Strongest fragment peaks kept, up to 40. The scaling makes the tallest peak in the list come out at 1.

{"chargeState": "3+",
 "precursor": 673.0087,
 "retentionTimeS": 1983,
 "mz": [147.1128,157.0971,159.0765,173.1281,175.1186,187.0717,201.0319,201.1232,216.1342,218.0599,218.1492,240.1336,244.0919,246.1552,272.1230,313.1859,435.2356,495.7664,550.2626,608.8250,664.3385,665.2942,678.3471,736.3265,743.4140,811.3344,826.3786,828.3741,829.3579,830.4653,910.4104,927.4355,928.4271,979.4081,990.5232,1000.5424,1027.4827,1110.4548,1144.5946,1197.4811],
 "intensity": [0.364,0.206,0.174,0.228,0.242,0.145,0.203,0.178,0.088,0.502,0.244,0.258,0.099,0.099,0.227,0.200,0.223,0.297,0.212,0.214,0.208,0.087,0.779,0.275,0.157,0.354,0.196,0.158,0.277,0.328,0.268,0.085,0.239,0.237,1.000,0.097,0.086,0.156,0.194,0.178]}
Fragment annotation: 147.1128 y1 +K, 678.3471 y6, 990.5232 y9 +PSK, 495.7664 y9^2, 829.3579 b8, 928.4271 b9 +V, 1027.4827 b10 +V, 811.3344 b8-H2O, 910.4104 b9-H2O, 927.4355 b18-NH3^2, 313.1859 internal PSK
Peptide: MATHTQ[+0.9840]GTVVPSKPFSAEK (medium)

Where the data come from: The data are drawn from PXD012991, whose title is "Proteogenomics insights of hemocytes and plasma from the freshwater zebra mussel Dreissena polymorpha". Sample source (organism): Dreissena polymorpha. The protease used was trypsin. MS/MS acquired on Q Exactive.